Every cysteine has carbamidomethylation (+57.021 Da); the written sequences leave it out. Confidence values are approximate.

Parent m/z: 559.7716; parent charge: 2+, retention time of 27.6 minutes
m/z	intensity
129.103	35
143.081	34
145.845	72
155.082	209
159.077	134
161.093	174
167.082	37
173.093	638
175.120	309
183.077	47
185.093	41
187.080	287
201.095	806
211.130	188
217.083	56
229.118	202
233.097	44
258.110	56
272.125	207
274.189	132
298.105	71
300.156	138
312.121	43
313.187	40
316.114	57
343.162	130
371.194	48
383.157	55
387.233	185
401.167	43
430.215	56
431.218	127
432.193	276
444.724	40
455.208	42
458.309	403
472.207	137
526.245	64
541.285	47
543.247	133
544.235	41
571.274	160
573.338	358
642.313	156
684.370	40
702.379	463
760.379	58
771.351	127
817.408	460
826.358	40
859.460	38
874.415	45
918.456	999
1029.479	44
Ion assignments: 175.120 [y1 +R] | 274.189 [y2 +V] | 458.309 [y4 +AL] | 573.338 [y5 +D] | 702.379 [y6 +E] | 817.408 [y7 +D] | 918.456 [y8 +T] | 684.370 [y6-18] | 183.077 [b2-18] | 173.093 [a2] | 217.083 [int TD] | 298.105 [int EDA-18] | 316.114 [int EDA]
Assignment: AETDEDALVR
Match confidence: very high, 99%
Not ruled out: none found
Chemical formula: C45H75N13O20
Precursor mass error: +3.1 ppm
Share of listed intensity explained: 45%
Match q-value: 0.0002
From protein: Parvulin-like PPIase (BruAb2_0886, Q577B0)
Species: Brucella abortus
Measured neutral mass: 1117.529 Da
Likely also present: VEAEAAAEADAA, 2+, precursor 559.26. Ions: 161.093 [y2] | 229.118 [b2] | 300.156 [b3] | 571.274 [b6] | 642.313 [b7] | 771.351 [b8]

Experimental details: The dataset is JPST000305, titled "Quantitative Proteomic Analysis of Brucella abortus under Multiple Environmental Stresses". Derived from Brucella abortus. Sample details: strain: 104-M; material: cells. Peptides were generated by digestion with trypsin. Instrument used: Q Exactive.